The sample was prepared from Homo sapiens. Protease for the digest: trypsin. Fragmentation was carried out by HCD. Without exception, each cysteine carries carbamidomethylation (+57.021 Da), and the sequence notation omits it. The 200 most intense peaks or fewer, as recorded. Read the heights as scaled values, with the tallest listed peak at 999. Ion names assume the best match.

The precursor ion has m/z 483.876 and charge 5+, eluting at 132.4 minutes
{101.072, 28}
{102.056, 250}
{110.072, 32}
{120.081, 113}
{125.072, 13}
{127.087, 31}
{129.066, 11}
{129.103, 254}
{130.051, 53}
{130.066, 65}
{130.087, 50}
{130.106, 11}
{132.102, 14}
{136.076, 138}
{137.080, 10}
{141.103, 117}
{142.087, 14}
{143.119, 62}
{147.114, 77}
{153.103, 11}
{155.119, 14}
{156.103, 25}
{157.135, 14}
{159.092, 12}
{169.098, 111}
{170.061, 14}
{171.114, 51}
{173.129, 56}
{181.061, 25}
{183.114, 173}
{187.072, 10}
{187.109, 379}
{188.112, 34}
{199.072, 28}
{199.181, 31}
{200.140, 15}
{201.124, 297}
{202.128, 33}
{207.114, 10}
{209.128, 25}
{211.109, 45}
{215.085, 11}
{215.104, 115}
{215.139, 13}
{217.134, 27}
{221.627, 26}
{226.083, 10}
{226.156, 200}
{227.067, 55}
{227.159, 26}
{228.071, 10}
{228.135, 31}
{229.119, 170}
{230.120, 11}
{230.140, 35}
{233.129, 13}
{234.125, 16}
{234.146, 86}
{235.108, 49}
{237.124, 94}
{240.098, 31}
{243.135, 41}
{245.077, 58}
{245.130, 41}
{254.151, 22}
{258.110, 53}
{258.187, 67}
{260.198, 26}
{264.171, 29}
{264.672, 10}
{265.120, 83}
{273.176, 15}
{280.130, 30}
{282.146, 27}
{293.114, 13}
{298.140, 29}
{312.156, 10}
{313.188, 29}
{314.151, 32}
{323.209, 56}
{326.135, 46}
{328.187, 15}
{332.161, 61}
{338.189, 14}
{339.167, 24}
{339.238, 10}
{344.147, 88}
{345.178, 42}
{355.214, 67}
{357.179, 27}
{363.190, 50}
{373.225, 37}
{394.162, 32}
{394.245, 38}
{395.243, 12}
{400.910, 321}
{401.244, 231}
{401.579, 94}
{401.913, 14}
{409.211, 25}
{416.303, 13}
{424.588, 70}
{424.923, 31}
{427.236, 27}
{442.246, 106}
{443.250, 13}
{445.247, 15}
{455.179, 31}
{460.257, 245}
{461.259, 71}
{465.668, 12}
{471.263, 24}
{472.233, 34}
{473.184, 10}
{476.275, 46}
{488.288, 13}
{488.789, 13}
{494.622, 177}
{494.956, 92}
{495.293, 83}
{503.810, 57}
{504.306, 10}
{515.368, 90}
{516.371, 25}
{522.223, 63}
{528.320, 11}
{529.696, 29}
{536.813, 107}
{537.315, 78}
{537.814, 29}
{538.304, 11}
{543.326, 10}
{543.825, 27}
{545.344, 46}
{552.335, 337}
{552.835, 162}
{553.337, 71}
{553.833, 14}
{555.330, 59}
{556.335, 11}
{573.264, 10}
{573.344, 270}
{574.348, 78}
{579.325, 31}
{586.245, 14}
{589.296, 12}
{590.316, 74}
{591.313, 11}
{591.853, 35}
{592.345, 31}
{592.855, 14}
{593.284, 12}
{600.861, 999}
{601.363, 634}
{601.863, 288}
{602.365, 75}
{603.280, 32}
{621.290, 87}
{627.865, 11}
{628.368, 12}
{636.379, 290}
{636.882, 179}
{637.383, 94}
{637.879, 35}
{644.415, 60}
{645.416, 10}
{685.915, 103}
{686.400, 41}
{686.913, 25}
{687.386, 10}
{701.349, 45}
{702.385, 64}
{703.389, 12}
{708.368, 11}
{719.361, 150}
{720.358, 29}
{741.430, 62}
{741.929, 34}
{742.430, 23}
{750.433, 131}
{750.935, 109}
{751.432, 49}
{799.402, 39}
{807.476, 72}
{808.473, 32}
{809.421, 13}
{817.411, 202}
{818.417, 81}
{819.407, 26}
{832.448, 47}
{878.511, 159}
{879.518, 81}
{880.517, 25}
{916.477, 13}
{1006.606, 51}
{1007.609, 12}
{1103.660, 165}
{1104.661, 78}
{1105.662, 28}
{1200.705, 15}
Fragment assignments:
147.114	y_1
260.198	y_2
416.303	y_3
515.368	y_4
258.187	y_4²⁺
644.415	y_5
807.476	y_6
878.511	y_7
1006.606	y_8
503.810	y_8²⁺
1103.660	y_9
552.335	y_9²⁺
1200.705	y_10
600.861	y_10²⁺
400.910	y_10³⁺
636.379	y_11²⁺
424.588	y_11³⁺
685.915	y_12²⁺
750.433	y_13²⁺
226.156	b_2
373.225	b_3
460.257	b_4
573.344	b_5
702.385	b_6
817.411	b_7
409.211	b_7²⁺
916.477	b_8
129.103	y_1-H2O
130.087	y_1-NH3
200.140	y_3-NH3²⁺
543.326	y_9-H2O²⁺
543.825	y_9-NH3²⁺
591.853	y_10-H2O²⁺
592.345	y_10-NH3²⁺
627.865	y_11-NH3²⁺
741.430	y_13-H2O²⁺
209.128	b_2-NH3
355.214	b_3-H2O
442.246	b_4-H2O
221.627	b_4-H2O²⁺
555.330	b_5-H2O
799.402	b_7-H2O
545.344	a_5
141.103	internal-AP-CO
143.119	internal-VA-CO
169.098	internal-AP
171.114	internal-VA
173.129	internal-SI-CO
183.114	internal-SI-H2O
187.109	internal-DV-CO
201.124	internal-SI
207.114	internal-FS-CO
211.109	internal-VE-H2O
215.104	internal-DV
215.139	internal-IE-CO
217.134	internal-PF-CO
227.067	internal-ED-H2O
229.119	internal-VE
235.108	internal-FS
243.135	internal-IE
245.077	internal-ED
245.130	internal-PF
265.120	internal-YE-CO
293.114	internal-YE
314.151	internal-PFS-H2O
323.209	internal-PPK
326.135	internal-EDV-H2O
328.187	internal-VEV
332.161	internal-PFS
344.147	internal-EDV
394.245	internal-APPK
445.247	internal-PFSI
589.296	internal-PKAYE
102.056	E immonium
120.081	F immonium
136.076	Y immonium
137.080	Y immonium+i
188.112	internal-DV-CO+i
202.128	internal-SI+i
227.159	b_2+i
228.071	internal-ED-H2O+i
230.120	internal-VE+i
401.244	y_10³⁺+i
401.579	y_10³⁺+2i
401.913	y_10³⁺+3i
424.923	y_11³⁺+i
443.250	b_4-H2O+i
461.259	b_4+i
504.306	y_8²⁺+i
516.371	y_4+i
552.835	y_9²⁺+i
553.337	y_9²⁺+2i
556.335	b_5-H2O+i
574.348	b_5+i
601.363	y_10²⁺+i
601.863	y_10²⁺+2i
602.365	y_10²⁺+3i
628.368	y_11-NH3²⁺+i
636.882	y_11²⁺+i
637.383	y_11²⁺+2i
637.879	y_11²⁺+3i
645.416	y_5+i
703.389	b_6+i
741.929	y_13-H2O²⁺+i
742.430	y_13-H2O²⁺+2i
750.935	y_13²⁺+i
751.432	y_13²⁺+2i
808.473	y_6+i
818.417	b_7+i
879.518	y_7+i
880.517	y_7+2i
1007.609	y_8+i
1104.661	y_9+i
1105.662	y_9+2i
Hits:
1) KPFSIEDVEVAPPKAYEVRIK | 99%
Calculated monoisotopic mass: 2414.3209 Da
Bonds covered: 19 of 20
Observed mass: 2414.344 Da
Order not shown by the fragments: K1-P2